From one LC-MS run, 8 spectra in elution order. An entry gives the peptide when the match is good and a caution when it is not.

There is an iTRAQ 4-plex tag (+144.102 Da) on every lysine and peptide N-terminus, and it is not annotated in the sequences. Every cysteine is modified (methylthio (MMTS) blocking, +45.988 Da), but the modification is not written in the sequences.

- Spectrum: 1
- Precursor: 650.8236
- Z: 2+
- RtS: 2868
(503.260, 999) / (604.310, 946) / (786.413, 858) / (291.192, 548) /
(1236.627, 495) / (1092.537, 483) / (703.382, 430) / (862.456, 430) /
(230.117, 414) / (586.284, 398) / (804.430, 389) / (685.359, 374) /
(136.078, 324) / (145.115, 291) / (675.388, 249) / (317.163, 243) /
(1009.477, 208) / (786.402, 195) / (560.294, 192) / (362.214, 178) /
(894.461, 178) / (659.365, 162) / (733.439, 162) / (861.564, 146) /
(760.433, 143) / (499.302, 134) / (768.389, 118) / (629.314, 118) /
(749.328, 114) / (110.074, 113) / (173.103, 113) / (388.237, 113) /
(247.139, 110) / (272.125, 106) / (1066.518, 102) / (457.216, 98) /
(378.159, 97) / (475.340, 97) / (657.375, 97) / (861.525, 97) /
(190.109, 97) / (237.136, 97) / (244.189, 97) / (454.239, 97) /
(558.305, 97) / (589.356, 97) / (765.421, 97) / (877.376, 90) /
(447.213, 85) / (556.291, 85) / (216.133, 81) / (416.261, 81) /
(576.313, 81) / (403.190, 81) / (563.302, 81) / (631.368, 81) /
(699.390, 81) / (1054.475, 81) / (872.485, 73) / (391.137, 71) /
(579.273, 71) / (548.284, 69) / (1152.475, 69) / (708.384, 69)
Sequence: M(ox)DEGGYLVTR
Reliability: 30%
Ions assigned: 136.078 [imm. Y], 1009.477 [y9], 894.461 [y8], 749.328 [b6-CH4SO], 765.421 [y7]

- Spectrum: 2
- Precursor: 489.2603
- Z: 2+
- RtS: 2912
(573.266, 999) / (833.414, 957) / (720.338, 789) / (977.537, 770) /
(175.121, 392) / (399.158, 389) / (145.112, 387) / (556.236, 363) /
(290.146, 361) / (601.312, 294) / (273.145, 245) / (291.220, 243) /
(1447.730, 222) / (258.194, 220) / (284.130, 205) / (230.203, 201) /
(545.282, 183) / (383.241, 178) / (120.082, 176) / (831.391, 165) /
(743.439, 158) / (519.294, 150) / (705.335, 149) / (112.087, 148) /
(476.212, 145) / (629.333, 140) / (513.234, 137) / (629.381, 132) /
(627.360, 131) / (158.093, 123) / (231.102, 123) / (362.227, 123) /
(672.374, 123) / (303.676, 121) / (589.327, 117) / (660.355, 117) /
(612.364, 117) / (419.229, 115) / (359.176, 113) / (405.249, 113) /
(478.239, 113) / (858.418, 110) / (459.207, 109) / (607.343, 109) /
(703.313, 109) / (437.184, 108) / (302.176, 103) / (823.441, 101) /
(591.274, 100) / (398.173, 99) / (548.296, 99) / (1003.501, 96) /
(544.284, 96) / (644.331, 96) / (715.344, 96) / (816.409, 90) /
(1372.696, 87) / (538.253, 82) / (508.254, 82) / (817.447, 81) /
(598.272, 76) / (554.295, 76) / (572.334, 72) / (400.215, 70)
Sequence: IFPGEDR
Reliability: 85%
Modifications: only the fixed ones; Chemical formula: C41[13C]3H68N11[15N]O13; Precursor mass error: -4.0 ppm
Ions assigned: 573.266 [y5], 720.338 [y6], 175.121 [y1], 145.112 [intact tag], 556.236 [y5-NH3], 290.146 [y2], 258.194 [b1], 230.203 [a1], 120.082 [imm. F], 112.087 [imm. R-NH3], 476.212 [y4], 158.093 [y1-NH3], 703.313 [y6-NH3]

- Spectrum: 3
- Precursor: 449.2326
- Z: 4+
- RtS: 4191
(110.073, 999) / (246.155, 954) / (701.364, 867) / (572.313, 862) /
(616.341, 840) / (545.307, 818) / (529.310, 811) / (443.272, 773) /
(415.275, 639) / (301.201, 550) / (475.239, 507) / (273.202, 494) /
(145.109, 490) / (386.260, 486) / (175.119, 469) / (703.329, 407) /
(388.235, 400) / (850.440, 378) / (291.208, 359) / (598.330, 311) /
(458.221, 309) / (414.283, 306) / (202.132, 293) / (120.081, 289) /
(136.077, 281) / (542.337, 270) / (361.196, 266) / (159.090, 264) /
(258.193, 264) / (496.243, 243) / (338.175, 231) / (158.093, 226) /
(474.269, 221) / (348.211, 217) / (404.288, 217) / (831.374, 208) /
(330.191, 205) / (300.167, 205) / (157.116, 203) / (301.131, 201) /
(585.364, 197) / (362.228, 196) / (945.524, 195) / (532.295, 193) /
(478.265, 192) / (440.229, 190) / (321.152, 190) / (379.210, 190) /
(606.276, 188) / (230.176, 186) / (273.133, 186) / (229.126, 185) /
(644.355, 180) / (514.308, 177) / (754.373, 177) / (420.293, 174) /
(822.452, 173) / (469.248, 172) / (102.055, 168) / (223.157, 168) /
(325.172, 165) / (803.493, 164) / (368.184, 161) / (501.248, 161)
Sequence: GVLDSPHIQPMHYR
Reliability: 99%
Modifications: only the fixed ones; Chemical formula: C77[13C]3H124N23[15N]O21S; Precursor mass error: -8.4 ppm
Ions assigned: 110.073 [imm. H], 616.341 [b5], 529.310 [b4], 301.201 [b2], 475.239 [y3], 273.202 [a2], 145.109 [intact tag], 175.119 [y1], 703.329 [y5], 850.440 [b7], 598.330 [b5-H2O], 458.221 [y3-NH3], 414.283 [b3], 202.132 [b1], 136.077 [imm. Y], 158.093 [y1-NH3], 945.524 [b8-H2O], 321.152 [y2-NH3], 379.210 [int. HIQ], 606.276 [y4]

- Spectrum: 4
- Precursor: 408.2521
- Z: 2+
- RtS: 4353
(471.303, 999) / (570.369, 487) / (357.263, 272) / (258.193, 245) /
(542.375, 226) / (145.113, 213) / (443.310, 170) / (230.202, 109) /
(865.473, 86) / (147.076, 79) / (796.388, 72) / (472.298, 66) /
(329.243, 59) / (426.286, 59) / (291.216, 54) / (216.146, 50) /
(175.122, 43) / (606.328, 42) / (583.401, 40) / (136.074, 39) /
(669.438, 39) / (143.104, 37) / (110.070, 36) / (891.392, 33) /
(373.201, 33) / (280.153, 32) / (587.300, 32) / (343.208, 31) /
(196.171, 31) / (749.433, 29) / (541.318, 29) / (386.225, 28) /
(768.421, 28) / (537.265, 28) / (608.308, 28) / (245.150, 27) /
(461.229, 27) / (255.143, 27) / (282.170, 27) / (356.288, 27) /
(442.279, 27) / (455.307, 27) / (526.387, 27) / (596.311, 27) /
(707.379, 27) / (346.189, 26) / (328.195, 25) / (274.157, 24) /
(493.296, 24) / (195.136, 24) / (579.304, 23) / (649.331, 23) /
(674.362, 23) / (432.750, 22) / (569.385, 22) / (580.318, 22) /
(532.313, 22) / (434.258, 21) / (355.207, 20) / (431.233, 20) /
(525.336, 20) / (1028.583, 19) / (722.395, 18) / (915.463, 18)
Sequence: LVNVVAG
Reliability: 40%
Ions assigned: 471.303 [b3], 570.369 [b4], 357.263 [b2], 258.193 [b1], 542.375 [a4], 443.310 [a3], 147.076 [y2], 669.438 [b5]

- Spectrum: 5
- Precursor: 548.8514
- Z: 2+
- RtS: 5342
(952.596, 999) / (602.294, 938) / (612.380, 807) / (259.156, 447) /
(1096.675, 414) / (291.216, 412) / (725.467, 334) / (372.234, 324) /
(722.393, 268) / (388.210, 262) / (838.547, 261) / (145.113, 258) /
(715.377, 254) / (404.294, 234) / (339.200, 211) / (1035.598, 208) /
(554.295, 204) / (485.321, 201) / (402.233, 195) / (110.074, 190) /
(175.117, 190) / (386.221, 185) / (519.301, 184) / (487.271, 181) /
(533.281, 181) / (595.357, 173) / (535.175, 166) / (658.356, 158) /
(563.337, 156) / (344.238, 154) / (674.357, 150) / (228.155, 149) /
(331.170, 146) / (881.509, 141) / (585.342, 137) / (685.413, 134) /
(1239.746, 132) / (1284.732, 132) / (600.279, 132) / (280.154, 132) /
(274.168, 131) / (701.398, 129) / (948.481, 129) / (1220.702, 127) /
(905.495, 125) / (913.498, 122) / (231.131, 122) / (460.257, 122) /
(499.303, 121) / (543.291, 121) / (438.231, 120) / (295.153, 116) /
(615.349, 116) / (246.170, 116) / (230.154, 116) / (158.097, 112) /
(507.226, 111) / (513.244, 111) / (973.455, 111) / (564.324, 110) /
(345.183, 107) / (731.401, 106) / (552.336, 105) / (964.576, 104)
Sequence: NILPIAGVR
Reliability: 50%
Ions assigned: 612.380 [y6], 259.156 [b1], 725.467 [y7], 372.234 [b2], 838.547 [y8], 339.200 [int. PIAG], 485.321 [b3], 175.117 [y1], 595.357 [y6-NH3], 344.238 [a2]

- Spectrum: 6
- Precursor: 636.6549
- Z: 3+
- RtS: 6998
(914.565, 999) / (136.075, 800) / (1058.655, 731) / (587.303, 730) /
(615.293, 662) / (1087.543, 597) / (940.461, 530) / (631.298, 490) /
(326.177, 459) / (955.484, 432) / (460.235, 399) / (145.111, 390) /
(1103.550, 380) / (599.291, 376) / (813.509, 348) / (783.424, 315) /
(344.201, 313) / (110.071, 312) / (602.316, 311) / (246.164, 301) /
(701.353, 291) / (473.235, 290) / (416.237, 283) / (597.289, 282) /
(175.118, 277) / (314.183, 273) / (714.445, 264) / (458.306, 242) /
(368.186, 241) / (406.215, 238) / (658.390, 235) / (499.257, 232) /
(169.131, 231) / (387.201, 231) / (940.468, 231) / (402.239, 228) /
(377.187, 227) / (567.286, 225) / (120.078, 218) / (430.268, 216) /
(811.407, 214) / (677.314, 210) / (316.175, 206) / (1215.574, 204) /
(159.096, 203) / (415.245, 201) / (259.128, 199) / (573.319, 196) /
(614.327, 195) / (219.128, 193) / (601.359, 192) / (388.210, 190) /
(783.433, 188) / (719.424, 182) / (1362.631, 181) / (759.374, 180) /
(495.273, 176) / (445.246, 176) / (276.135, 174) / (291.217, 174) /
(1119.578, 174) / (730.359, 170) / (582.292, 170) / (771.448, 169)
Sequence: AGAAEWLETVHGFGYR
Reliability: 30%
Ions assigned: 136.075 [imm. Y], 599.291 [y5], 344.201 [b3], 110.071 [imm. H], 175.118 [y1], 120.078 [imm. F], 415.245 [b4], 730.359 [b6]

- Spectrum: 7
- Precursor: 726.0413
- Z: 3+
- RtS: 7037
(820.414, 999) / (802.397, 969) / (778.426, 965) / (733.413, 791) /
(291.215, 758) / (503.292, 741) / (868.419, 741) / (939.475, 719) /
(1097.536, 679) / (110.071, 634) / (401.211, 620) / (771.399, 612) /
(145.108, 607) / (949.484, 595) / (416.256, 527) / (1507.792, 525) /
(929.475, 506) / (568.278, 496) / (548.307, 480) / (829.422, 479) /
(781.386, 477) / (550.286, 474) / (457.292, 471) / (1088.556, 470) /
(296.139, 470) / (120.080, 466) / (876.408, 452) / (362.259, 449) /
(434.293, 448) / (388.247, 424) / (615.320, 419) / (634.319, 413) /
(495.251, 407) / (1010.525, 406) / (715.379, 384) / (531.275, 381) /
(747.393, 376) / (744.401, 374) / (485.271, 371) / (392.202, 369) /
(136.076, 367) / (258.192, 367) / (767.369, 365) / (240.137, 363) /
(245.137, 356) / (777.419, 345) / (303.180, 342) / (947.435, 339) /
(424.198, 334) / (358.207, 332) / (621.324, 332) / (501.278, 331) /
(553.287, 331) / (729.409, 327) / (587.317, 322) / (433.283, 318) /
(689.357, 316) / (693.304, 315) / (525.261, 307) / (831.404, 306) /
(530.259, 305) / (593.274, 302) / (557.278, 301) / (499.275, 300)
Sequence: HHEGVDGVLFAVWAPNAGR
Reliability: 35%
Ions assigned: 939.475 [y18-NH3++], 110.071 [imm. H], 401.211 [b2-H2O], 771.399 [y7], 145.108 [intact tag], 568.278 [y6-NH3], 1088.556 [b9], 120.080 [imm. F], 876.408 [b7], 777.419 [y15-H2O++], 303.180 [y3], 530.259 [b3-H2O]

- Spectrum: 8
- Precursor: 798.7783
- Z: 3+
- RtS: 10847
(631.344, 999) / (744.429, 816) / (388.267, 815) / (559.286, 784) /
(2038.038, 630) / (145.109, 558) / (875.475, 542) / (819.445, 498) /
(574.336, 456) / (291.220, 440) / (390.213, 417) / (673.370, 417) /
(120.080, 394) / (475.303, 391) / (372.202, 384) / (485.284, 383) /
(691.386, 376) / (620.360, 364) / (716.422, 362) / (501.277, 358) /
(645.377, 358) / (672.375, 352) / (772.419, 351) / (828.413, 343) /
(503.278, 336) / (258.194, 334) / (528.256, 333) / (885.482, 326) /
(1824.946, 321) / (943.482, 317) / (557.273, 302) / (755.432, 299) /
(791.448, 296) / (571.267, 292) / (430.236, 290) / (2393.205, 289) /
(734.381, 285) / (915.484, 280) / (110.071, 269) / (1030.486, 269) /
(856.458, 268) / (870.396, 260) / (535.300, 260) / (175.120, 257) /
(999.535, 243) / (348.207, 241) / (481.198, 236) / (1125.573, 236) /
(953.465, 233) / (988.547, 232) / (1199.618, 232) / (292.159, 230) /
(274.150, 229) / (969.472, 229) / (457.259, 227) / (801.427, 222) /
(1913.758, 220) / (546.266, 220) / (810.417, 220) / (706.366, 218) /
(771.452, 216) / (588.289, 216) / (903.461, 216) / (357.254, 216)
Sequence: unidentified

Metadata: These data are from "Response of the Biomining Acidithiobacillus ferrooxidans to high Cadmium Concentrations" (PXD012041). Organism(s): Acidithiobacillus ferrooxidans ATCC 53993. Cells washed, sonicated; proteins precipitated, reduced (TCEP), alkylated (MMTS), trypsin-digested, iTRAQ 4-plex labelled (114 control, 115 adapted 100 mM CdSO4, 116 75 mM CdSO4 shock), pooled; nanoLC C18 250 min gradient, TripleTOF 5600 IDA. Sample conditions: strain: ATCC 53993; material: cells; itraq mix: control (114), adapted to 100 mM CdSO4 (115), 60 min shock in 75 mM CdSO4 (116). Digestion protease: trypsin. MS used: TripleTOF 5600.